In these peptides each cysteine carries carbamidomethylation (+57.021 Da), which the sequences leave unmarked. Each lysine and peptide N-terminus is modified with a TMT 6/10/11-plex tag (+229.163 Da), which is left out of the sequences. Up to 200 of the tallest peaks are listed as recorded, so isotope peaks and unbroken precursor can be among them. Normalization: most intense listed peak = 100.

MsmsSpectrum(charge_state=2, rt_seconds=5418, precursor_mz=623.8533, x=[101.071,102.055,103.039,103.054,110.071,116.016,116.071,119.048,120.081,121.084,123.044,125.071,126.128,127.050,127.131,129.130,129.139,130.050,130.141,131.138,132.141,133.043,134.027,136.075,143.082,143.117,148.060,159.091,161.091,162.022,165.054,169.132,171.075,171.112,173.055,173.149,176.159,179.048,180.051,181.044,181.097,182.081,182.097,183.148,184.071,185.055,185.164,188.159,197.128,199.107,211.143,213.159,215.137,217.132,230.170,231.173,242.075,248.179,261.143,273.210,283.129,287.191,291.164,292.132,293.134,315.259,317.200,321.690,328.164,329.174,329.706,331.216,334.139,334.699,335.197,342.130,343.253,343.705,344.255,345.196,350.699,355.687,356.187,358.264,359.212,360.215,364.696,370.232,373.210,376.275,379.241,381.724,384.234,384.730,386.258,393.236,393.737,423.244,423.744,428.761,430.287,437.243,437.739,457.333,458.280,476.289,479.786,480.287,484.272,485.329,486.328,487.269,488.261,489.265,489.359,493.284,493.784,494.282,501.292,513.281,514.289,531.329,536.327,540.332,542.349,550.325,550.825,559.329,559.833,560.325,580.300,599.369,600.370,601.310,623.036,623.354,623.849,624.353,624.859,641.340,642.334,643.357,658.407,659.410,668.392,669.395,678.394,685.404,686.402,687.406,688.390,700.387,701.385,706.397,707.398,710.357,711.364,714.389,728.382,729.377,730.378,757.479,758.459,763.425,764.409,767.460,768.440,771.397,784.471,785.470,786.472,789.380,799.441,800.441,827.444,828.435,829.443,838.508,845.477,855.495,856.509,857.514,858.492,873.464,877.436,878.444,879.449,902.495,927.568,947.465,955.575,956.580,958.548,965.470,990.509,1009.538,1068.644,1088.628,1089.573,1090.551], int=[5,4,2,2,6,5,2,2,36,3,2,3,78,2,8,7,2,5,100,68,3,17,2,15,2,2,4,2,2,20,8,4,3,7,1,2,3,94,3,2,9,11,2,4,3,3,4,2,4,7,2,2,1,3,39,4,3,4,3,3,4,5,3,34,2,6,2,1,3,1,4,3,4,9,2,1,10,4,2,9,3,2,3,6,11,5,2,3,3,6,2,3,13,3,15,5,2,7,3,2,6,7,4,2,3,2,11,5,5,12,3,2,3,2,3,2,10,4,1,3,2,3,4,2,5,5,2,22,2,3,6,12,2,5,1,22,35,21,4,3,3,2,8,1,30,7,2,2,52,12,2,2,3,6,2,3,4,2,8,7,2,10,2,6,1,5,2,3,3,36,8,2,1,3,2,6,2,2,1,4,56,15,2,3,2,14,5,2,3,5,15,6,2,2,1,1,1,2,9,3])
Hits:
* GVVGGSVAVLC: 0.99
PTMs: only the fixed ones
Calculated monoisotopic mass: 1245.6954 Da
Mass error: -2.7 ppm
Matched intensity: 57%
Cleavages seen: 10 of 10
Specificity: one end was not made by the enzyme
Order taken from the database: none
Fragment ions: y1 179.048, y2 292.132, b1 287.191, b2 386.258, b3 485.329, b4 542.349, b5 599.369, b6 686.402, b7 785.470, b8 856.509, b9 955.575, b6-H2O 668.392, b7-H2O 767.460, a2 358.264, a3 457.333, a6 658.407, a7 757.479, precursor++ 623.849, int. VA-CO 143.117, int. VA 171.112, int. VL-CO 185.164, int. VL 213.159, immonium C(cam) 133.043, cleaved tag 230.170, tag reporter 126.128, tag reporter 127.131, tag reporter 129.130, tag reporter 129.139, tag reporter 130.141, tag reporter 131.138, tag reporter isotope 132.141, y1 isotope 180.051, cleaved tag isotope 231.173, y2 isotope 293.134, b3 isotope 486.328, b5 isotope 600.370, precursor++ isotope 624.353, precursor++ 2nd isotope 624.859, a6 isotope 659.410, b6-H2O isotope 669.395, b6 isotope 687.406, b7 isotope 786.472, b8 isotope 857.514, b9 isotope 956.580

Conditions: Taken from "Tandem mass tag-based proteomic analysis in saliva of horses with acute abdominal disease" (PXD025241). Origin (species): Equus caballus. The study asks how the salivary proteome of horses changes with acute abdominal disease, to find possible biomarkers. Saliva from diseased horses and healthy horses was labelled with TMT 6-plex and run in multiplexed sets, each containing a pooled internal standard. Proteolysis: trypsin. Measurements were performed with Q Exactive Plus as the instrument.